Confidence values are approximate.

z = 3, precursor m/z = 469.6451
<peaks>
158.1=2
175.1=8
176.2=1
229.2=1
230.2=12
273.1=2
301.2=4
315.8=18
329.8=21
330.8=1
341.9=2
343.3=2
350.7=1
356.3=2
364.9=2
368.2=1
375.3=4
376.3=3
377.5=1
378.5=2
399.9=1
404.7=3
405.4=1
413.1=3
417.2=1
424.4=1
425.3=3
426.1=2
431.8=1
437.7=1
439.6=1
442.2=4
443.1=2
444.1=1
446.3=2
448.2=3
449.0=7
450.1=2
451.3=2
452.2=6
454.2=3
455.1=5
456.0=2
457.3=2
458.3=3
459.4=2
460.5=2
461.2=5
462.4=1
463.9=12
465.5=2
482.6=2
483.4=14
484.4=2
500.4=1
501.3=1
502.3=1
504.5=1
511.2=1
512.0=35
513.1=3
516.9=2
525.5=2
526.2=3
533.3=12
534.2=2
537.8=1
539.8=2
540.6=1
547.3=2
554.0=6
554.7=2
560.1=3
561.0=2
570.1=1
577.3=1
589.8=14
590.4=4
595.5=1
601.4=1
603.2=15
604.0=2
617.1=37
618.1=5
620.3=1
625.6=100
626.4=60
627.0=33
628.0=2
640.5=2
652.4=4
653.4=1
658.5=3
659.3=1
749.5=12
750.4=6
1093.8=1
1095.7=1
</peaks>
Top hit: [+229.1629]-AK[+229.1629]PPIGPLR
Estimated confidence: secure
PTMs: a TMT 6/10/11-plex tag on the N-terminus and a TMT 6/10/11-plex tag on K2
Molecular formula: C60[13C]8H117N15[15N]2O14
Mass error: -2.9 ppm
Intensity explained: 30%
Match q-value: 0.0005
Specificity: one end was not made by the enzyme
Order not fixed by the main ion series: P4-I5, P7-L8
Ions assigned:
617.1: b8(2+)
512.0: b6(2+)
329.8: b2(2+)
483.4: b5(2+)
463.9: prec-H2O(3+)
749.5: y7
175.1: y1
750.4: y7 isotope
554.0: y8(2+)
301.2: b1
652.4: y6
442.2: y4
375.3: y7(2+)
658.5: b2
425.3: y4-NH3
653.4: y6 isotope
659.3: b2 isotope

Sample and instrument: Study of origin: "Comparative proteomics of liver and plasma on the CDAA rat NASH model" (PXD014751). In terms of species, the sample is from Rattus norvegicus. Conditions of this sample: strain: Han Wistar (RjHan:WI); time: 12 weeks on diet; diet: CDAA and CSAA animals mixed in one TMT plex. Proteolytic enzyme: trypsin. The fragmentation method was CID, and the measurements were made on Orbitrap Fusion Lumos. Fragments were measured at unit resolution, so match them within 0.5 m/z.